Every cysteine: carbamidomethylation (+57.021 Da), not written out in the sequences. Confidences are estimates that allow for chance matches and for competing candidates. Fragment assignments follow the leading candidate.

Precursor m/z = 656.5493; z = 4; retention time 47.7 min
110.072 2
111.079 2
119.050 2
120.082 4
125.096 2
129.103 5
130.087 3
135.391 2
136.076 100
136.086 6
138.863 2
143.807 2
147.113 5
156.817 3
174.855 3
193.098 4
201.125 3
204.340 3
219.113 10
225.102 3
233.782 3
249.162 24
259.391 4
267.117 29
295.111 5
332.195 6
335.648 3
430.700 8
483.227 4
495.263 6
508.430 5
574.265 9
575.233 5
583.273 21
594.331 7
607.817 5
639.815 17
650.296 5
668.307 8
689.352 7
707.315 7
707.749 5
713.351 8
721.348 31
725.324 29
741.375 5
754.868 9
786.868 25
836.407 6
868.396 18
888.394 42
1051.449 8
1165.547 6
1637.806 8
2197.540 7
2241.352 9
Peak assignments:
147.113 → y1 +K
332.195 → y3 +GQ
495.263 → y4 +Y
594.331 → y5 +V
741.375 → y6 +M(ox)
483.227 → y8^2+ +SH
1165.547 → y10 +EA
583.273 → y10^2+
639.815 → y11^2+ +I
721.348 → y12^2+ +Y
786.868 → y13^2+ +M
868.396 → y14^2+ +Y
668.307 → b7
725.324 → b8 +G
888.394 → b9 +Y
1051.449 → b10 +Y
129.103 → y1-H2O
130.087 → y1-NH3
574.265 → y10-H2O^2+
607.817 → y11-CH4SO^2+
689.352 → y12-CH4SO^2+
754.868 → y13-CH4SO^2+
836.407 → y14-CH4SO^2+
650.296 → b7-H2O
707.315 → b8-H2O
225.102 → int. SH
267.117 → int. YM-CO
295.111 → int. YM
110.072 → imm. H
136.076 → imm. Y
Peptide: GDHTTGVGYYMYIEASHM(ox)VYGQK - almost certain
Modified residues: oxidation on M18
Chemical formula: C116H167N29O37S2
Precursor error: +6.2 ppm
Protein match: MAM domain-containing protein 2 (MAMDC2, Q7Z304)
Position in protein: 544-566
Taxon: Homo sapiens

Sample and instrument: The sample was sourced from Homo sapiens. enzyme=trypsin. Fragmented using HCD.